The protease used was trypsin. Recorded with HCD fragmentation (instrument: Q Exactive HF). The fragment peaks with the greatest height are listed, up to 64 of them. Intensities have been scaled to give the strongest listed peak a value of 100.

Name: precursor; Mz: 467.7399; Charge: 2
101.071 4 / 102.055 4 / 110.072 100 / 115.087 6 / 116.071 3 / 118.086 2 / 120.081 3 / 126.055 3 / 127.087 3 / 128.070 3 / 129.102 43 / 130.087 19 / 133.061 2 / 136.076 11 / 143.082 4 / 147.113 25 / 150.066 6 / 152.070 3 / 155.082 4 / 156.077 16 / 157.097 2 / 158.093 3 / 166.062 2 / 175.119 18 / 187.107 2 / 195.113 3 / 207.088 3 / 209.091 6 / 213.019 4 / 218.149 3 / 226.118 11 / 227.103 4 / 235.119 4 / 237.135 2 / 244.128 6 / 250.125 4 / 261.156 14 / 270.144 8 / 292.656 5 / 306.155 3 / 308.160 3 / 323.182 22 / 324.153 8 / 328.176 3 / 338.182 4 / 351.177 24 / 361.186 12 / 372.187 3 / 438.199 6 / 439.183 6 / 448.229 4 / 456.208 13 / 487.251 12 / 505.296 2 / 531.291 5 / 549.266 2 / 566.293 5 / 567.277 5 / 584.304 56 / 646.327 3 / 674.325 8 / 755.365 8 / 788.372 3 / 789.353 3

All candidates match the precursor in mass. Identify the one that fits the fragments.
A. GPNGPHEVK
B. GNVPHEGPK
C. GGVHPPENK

C fits best. Matches (b and y ions) = 3 for A, 3 for B and 11 for C.

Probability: 98%
Interpreted peaks: Imm-H (110.072) | y(5)+ (584.304) | y(1)-H2O+ (129.102) | y(1)+ (147.113) | b(4)+ (351.177) | a(4)+ (323.182) | y(1)-NH3+ (130.087) | y(2)+ (261.156) | y(6)++ (361.186) | y(4)+ (487.251) | internal-PPE (324.153) | b(7)+ (674.325) | internal-PPEN (438.199) | y(4)++ (244.128) | internal-PE-H2O (209.091) | y(5)-NH3+ (567.277) | y(5)-H2O+ (566.293) | y(5)++ (292.656) | internal-PE (227.103) | internal-HP (235.119) | b(5)+ (448.229) | Imm-E (102.055) | internal-PP (195.113) | y(3)-H2O+ (372.187) | a(7)+ (646.327) | b(8)+ (788.372) | internal-GV (157.097) | internal-VH (237.135)